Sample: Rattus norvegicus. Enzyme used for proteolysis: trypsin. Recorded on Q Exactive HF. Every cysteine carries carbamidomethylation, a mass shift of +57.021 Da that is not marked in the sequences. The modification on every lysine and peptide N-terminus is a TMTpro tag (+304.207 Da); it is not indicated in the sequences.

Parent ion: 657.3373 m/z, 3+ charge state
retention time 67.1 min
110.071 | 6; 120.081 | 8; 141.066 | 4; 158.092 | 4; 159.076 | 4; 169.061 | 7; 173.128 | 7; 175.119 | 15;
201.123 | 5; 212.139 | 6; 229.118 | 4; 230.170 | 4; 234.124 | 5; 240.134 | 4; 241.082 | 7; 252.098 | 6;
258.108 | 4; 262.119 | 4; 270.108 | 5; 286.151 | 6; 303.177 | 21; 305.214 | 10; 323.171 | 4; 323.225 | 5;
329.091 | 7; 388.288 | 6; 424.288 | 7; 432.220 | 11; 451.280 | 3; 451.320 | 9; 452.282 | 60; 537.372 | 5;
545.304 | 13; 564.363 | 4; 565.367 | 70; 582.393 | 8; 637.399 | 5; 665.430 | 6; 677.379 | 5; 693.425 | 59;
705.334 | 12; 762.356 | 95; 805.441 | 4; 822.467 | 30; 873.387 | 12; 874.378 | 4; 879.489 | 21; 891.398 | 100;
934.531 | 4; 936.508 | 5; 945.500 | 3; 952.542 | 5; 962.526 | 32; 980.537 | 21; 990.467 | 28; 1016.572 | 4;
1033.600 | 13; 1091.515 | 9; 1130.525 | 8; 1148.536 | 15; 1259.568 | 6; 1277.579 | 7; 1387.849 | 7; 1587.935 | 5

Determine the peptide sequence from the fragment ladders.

With m/z 657.3373 and charge 3+, the precursor has a neutral mass of 1968.990 Da.

From the C-terminus, the y series, with water plus one proton (19.018) as its origin:
y1 175.119: +156.101 = R
y2 303.177: +128.058 = Q
y3 432.220: +129.043 = E
y4 545.304: +113.084 = L/I
y5 705.334: +160.030 = C(+57.02)
y6 762.356: +57.022 = G
y7 891.398: +129.042 = E
y8 990.467: +99.069 = V
y9 1091.515: +101.048 = T
y10 1148.536: +57.021 = G
y11 1277.579: +129.043 = E
Last y ion to whole peptide (MH+): 692.42 = residues left unassigned

b ions, from the N-terminus, starting at a proton (1.007):
b1 452.282: +451.275 = F with the terminal +304.21
b2 565.367: +113.085 = L/I
b3 693.425: +128.058 = Q
b4 822.467: +129.042 = E
b5 879.489: +57.022 = G
b6 980.537: +101.048 = T

So the match is FLQEGTVEGCLEQR, and its mass works out to 1968.990 Da. Telling L from I takes more than these masses.

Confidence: 99%
Labelled peaks: y1 175.119, y2 303.177, y3 432.220, y4 545.304, y5 705.334, y6 762.356, y7 891.398, y8 990.467, y9 1091.515, y10 1148.536, y11 1277.579, b1 452.282, b2 565.367, b3 693.425, b4 822.467, b5 879.489, b6 980.537, y1-NH3 158.092, y2-NH3 286.151, y7-H2O 873.387, y7-NH3 874.378, y10-H2O 1130.525, y11-H2O 1259.568, b4-NH3 805.441, b6-H2O 962.526, a1 424.288, a2 537.372, a3 665.430, a6 952.542, int(GT-H2O) 141.066, int(GT) 159.076, int(TV-CO) 173.128, int(TV) 201.123, int(VE) 229.118, int(QE) 258.108, immonium F 120.081, intact tag 305.214